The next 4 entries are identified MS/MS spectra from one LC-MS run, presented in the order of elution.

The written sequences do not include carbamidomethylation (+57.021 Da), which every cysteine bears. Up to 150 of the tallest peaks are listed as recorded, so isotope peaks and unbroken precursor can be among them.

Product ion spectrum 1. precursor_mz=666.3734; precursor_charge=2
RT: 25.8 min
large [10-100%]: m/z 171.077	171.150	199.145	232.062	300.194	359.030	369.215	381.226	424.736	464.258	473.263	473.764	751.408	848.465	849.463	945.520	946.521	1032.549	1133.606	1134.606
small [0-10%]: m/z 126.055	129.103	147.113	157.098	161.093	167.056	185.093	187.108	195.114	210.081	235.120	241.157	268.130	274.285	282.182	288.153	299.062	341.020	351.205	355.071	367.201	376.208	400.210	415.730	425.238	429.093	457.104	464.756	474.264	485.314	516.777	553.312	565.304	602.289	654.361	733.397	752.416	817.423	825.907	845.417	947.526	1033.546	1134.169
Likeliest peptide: VVTSPPPTTAPHK (confidence 99%)
Assigned peaks: 147.113 y(1), 381.226 y(3), 553.312 y(5), 654.361 y(6), 751.408 y(7), 376.208 y(7)(2+), 848.465 y(8), 424.736 y(8)(2+), 945.520 y(9), 473.263 y(9)(2+), 1032.549 y(10), 516.777 y(10)(2+), 1133.606 y(11), 199.145 b(2), 300.194 b(3), 129.103 y(1)-H2O, 733.397 y(7)-H2O, 367.201 y(7)-H2O(2+), 415.730 y(8)-H2O(2+), 464.258 y(9)-H2O(2+), 282.182 b(3)-H2O, 369.215 b(4)-H2O, 171.150 a(2), 157.098 SP-CO internal, 185.093 SP internal, 195.114 PP internal, 235.120 PH internal, 565.304 PPPTTA internal, 425.238 y(8)(2+) 13C, 464.756 y(9)-H2O(2+) 13C, 473.764 y(9)(2+) 13C, 474.264 y(9)(2+) 13C2, 752.416 y(7) 13C, 849.463 y(8) 13C, 946.521 y(9) 13C, 947.526 y(9) 13C2, 1033.546 y(10) 13C, 1134.606 y(11) 13C

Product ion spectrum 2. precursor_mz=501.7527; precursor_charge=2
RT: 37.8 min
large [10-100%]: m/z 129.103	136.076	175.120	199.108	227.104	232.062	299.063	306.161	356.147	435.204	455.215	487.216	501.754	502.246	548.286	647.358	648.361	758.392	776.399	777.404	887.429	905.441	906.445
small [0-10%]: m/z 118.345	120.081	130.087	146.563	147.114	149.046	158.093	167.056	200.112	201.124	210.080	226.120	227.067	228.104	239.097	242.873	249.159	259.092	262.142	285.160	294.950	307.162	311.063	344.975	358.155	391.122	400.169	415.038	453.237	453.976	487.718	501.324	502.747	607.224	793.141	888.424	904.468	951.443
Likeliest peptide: PQ[Deamidated]EVLEMR (confidence 99%)
Assigned peaks: 175.120 y(1), 306.161 y(2), 435.204 y(3), 548.286 y(4), 647.358 y(5), 776.399 y(6), 905.441 y(7), 227.104 b(2), 356.147 b(3), 455.215 b(4), 158.093 y(1)-NH3, 758.392 y(6)-H2O, 887.429 y(7)-H2O, 210.080 b(2)-NH3, 199.108 a(2), 501.754 precursor(2+), 259.092 Q[Deamidated]E internal, 200.112 a(2) 13C, 228.104 b(2) 13C, 307.162 y(2) 13C, 648.361 y(5) 13C, 777.404 y(6) 13C, 906.445 y(7) 13C

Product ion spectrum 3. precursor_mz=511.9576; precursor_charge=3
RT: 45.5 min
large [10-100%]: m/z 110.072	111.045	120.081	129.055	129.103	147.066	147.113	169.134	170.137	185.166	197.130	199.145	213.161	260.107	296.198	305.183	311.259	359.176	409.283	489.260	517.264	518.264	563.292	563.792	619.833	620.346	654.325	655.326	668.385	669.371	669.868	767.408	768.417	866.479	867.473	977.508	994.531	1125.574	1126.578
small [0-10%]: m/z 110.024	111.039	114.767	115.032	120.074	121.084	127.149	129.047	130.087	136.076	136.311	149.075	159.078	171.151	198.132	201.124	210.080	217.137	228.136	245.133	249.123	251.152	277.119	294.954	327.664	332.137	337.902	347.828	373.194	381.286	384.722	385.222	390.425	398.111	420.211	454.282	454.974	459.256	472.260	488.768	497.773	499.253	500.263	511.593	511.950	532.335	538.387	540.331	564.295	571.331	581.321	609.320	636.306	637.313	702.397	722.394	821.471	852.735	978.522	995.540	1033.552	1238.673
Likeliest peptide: PVVIMQVIHPDGTK (confidence 99%)
Assigned peaks: 147.113 y(1), 305.183 y(3), 420.211 y(4), 517.264 y(5), 654.325 y(6), 327.664 y(6)(2+), 767.408 y(7), 866.479 y(8), 994.531 y(9), 497.773 y(9)(2+), 1125.574 y(10), 563.292 y(10)(2+), 1238.673 y(11), 619.833 y(11)(2+), 669.371 y(12)(2+), 197.130 b(2), 296.198 b(3), 409.283 b(4), 540.331 b(5), 668.385 b(6), 129.103 y(1)-H2O, 130.087 y(1)-NH3, 499.253 y(5)-H2O, 636.306 y(6)-H2O, 977.508 y(9)-NH3, 488.768 y(9)-H2O(2+), 489.260 y(9)-NH3(2+), 169.134 a(2), 381.286 a(4), 159.078 GT internal, 171.151 VV-CO internal, 185.166 VI-CO internal, 199.145 VV internal, 213.161 VI internal, 217.137 IM-CO internal, 228.136 QV internal, 245.133 IM internal, 251.152 IH internal, 260.107 MQ internal, 359.176 MQV internal, 373.194 IMQ internal, 472.260 VIMQ internal, 110.072 immonium H, 170.137 a(2) 13C, 198.132 b(2) 13C, 518.264 y(5) 13C, 563.792 y(10)(2+) 13C, 564.295 y(10)(2+) 13C2, 637.313 y(6)-H2O 13C, 655.326 y(6) 13C, 669.868 y(12)(2+) 13C, 768.417 y(7) 13C, 995.540 y(9) 13C, 1126.578 y(10) 13C

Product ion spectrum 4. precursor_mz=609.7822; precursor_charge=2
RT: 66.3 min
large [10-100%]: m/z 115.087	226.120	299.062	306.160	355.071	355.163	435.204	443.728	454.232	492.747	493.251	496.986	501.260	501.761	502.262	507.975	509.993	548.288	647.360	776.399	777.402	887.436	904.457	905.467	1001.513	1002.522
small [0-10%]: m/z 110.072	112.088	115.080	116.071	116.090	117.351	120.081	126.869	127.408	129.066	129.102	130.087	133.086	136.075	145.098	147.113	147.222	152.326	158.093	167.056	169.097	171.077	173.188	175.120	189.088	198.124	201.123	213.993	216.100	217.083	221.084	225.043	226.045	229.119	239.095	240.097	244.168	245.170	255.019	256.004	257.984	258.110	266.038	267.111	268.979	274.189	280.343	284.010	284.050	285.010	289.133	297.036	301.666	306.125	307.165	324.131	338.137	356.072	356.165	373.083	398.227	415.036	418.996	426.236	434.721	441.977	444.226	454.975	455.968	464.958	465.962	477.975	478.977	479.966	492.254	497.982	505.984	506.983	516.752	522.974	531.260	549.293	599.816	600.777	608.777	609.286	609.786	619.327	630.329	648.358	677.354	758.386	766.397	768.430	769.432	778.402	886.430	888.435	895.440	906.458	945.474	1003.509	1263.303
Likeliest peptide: TDPQEVLEMR as its M+1 isotope (confidence 90%)
Assigned peaks: 175.120 y(1), 306.160 y(2), 435.204 y(3), 548.288 y(4), 647.360 y(5), 776.399 y(6), 904.457 y(7), 1001.513 y(8), 501.260 y(8)(2+), 217.083 b(2), 158.093 y(1)-NH3, 289.133 y(2)-NH3, 531.260 y(4)-NH3, 630.329 y(5)-NH3, 758.386 y(6)-H2O, 887.436 y(7)-NH3, 443.728 y(7)-H2O(2+), 492.254 y(8)-H2O(2+), 492.747 y(8)-NH3(2+), 189.088 a(2), 198.124 PQ-CO internal, 201.123 EV-CO internal, 226.120 PQ internal, 229.119 EV internal, 240.097 QE-H2O internal, 258.110 QE internal, 355.163 PQE internal, 454.232 PQEV internal, 112.088 immonium R-NH3, 307.165 y(2) 13C, 356.165 PQE internal 13C, 444.226 y(7)-H2O(2+) 13C, 493.251 y(8)-NH3(2+) 13C, 501.761 y(8)(2+) 13C, 502.262 y(8)(2+) 13C2, 549.293 y(4) 13C, 648.358 y(5) 13C, 777.402 y(6) 13C, 778.402 y(6) 13C2, 888.435 y(7)-NH3 13C, 905.467 y(7) 13C, 1002.522 y(8) 13C

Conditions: The sample originates from Homo sapiens. How were the ions fragmented? By HCD.